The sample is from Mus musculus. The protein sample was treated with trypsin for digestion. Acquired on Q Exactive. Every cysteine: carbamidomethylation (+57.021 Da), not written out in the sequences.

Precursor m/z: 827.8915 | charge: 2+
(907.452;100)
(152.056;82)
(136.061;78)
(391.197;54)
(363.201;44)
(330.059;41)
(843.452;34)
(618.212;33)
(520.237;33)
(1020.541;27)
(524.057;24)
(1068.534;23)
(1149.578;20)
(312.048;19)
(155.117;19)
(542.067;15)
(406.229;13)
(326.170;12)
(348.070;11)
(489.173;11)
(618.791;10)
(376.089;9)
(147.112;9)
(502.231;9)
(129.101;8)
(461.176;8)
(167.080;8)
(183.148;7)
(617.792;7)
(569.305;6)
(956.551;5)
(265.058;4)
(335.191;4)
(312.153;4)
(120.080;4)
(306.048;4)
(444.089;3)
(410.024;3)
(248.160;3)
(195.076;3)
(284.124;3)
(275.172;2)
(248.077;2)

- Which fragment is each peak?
  y1 (147.112); y2 (248.160); y3 (335.191); y4 (406.229); y9 (907.452); y10 (1020.541); y11 (1149.578); y1-H2O (129.101); y9-CH4SO (843.452); b3-NH3 (376.089); b4-NH3 (489.173); b5-NH3 (618.212); internal PSM(ox)AV (502.231)

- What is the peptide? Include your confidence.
  1) QPS(ph)IELPSM(ox)AVASTK - confident, 99%

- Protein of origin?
  Lymphocyte-specific protein 1 (Lsp1, P19973), residues 241 to 255.

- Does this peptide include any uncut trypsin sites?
  Missed sites: 0.